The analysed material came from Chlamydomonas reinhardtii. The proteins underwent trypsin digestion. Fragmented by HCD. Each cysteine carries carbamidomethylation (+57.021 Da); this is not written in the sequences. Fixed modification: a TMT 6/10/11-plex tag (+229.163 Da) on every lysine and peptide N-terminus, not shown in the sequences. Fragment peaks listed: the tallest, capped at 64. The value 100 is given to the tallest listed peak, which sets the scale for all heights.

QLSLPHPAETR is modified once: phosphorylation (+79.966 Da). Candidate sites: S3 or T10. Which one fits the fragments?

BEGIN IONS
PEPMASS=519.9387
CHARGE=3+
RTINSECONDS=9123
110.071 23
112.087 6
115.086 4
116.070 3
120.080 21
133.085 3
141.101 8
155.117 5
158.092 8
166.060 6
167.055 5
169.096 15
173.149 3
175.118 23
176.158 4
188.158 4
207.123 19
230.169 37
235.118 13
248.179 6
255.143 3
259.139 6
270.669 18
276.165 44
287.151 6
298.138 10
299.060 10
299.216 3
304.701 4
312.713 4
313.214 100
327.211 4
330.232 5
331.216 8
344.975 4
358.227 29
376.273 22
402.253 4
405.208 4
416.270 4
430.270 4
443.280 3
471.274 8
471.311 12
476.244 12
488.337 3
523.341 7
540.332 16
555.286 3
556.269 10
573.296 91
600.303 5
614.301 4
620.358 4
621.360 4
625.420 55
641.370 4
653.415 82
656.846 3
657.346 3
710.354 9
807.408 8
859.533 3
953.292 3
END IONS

With the modification at S3, the peptide reads QLS[Phospho]LPHPAETR. Fits S3, not T10: y2 at 276.165, y4 at 476.244 and y5 at 573.296.

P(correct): 99%
Peak assignments:
- 573.296: y5
- 653.415: b4-H3PO4
- 276.165: y2
- 230.169: whole tag
- 358.227: b1
- 110.071: immonium H
- 175.118: y1
- 207.123: PH-CO internal
- 540.332: b3-H3PO4
- 169.096: PA internal
- 235.118: PH internal
- 471.311: b2
- 476.244: y4
- 298.138: PAE internal
- 556.269: y5-NH3
- 710.354: y6
- 158.092: y1-NH3
- 141.101: PA-CO internal
- 807.408: y7
- 112.087: immonium R-NH3
- 287.151: y5++
- 259.139: y2-NH3
- 330.232: a1
- 405.208: y3
- 555.286: y5-H2O